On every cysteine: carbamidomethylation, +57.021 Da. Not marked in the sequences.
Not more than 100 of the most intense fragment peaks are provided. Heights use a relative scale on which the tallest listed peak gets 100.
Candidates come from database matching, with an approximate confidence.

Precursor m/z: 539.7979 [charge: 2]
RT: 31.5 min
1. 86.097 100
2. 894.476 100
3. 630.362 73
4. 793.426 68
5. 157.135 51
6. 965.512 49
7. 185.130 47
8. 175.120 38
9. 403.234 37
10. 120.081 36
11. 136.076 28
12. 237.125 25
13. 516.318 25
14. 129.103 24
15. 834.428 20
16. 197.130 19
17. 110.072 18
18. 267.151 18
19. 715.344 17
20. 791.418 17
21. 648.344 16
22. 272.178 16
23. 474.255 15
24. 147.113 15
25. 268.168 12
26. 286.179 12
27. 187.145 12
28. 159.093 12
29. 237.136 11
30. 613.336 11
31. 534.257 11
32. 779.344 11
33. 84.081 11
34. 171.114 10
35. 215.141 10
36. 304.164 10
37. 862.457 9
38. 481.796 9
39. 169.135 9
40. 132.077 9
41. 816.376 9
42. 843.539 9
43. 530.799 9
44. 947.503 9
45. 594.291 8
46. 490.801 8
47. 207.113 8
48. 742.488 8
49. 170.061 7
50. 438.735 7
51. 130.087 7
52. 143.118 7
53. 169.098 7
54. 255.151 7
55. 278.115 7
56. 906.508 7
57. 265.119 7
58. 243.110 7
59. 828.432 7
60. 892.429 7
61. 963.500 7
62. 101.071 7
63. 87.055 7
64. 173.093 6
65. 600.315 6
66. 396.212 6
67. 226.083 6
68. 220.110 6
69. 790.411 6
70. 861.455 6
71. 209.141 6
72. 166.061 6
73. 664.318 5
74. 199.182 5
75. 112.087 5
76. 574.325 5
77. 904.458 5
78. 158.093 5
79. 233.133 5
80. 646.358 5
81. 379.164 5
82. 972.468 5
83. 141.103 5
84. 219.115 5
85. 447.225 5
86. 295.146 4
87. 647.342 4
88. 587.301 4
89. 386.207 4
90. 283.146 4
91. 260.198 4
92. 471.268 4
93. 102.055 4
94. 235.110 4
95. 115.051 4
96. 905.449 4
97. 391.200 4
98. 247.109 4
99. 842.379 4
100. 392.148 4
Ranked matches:
1. LATYNIVER	99%
Modifications: none; Elemental formula: C48H79N13O15; Precursor mass error: -0.6 ppm; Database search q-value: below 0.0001; Observed mass: 1077.581 Da; Order not fixed by the main ion series: none
Peaks accounted for: 86.097 imm. L/I, 87.055 imm. N, 102.055 imm. E, 112.087 imm. R-NH3, 136.076 imm. Y, 157.135 a2, 158.093 y1-NH3, 173.093 int. AT, 175.120 y1, 185.130 b2, 237.125 int. TY-CO, 247.109 int. TY-H2O, 265.119 int. TY, 268.168 b3-H2O, 278.115 int. YN, 286.179 b3, 304.164 y2, 379.164 int. TYN, 386.207 y3-NH3, 391.200 int. YNI, 403.234 y3, 438.735 y7-H2O++, 474.255 y8-H2O++, 516.318 y4, 530.799 precursor-H2O++, 613.336 y5-NH3, 630.362 y5, 793.426 y6, 894.476 y7, 947.503 y8-H2O, 965.512 y8

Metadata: Taxon: Prevotella intermedia ATCC 25611 = DSM 20706. Sample conditions: strain: ATCC 25611; medium: brain-heart infusion and tryptic soy broth with hemin, vitamin K and cysteine; time: 24 h growth. Cleaved with trypsin. Tandem mass spectra were obtained on Orbitrap Fusion Lumos.